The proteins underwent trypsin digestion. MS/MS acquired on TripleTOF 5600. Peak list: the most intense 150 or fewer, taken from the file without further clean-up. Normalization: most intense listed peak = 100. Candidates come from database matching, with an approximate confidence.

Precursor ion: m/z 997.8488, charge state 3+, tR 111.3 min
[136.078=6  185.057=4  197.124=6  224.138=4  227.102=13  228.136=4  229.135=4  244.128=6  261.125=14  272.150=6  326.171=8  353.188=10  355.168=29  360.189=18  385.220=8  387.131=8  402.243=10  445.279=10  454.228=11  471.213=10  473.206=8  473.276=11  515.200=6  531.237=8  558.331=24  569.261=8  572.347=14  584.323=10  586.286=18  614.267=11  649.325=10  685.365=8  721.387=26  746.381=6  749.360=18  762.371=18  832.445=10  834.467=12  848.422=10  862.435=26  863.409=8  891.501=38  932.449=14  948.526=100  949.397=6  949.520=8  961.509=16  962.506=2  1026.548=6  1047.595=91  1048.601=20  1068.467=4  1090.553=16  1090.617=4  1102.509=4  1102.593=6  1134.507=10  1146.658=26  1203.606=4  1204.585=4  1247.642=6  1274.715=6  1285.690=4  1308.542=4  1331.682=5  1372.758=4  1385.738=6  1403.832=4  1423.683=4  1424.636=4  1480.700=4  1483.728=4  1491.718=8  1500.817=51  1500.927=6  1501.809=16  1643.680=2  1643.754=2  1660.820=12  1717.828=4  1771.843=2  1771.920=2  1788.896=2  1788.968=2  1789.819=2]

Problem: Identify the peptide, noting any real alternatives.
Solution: LM(ox)EPVYLVEIQC(cam)PEQVVGGIYGVLNR - 99%

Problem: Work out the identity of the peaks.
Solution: 136.078 [imm. Y], 227.102 [internal-EP], 261.125 [b2], 326.171 [b3-CH4SO], 360.189 [internal-PVY], 385.220 [y3-NH3], 387.131 [internal-C(cam)PE], 402.243 [y3], 454.228 [internal-PEQV], 473.206 [internal-M(ox)EPV], 473.276 [internal-PVYL], 558.331 [y5], 586.286 [b5], 721.387 [y6], 749.360 [b6], 834.467 [y7], 862.435 [b7], 891.501 [y8], 948.526 [y9], 961.509 [b8], 962.506 [b8 13C], 1026.548 [b9-CH4SO], 1047.595 [y10], 1048.601 [y10 13C], 1090.553 [b9], 1146.658 [y11], 1203.606 [y21^2], 1274.715 [y12], 1331.682 [b11], 1385.738 [y13-H2O], 1491.718 [b12], 1500.817 [y14], 1501.809 [y14 13C], 1660.820 [y15], 1717.828 [b14], 1771.843 [y16-NH3], 1788.896 [y16]

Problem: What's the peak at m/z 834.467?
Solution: The signal at m/z 834.467 corresponds to y7, namely the last 7 residues (IYGVLNR), charge 1+.

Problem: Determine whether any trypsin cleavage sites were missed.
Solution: No missed cleavages.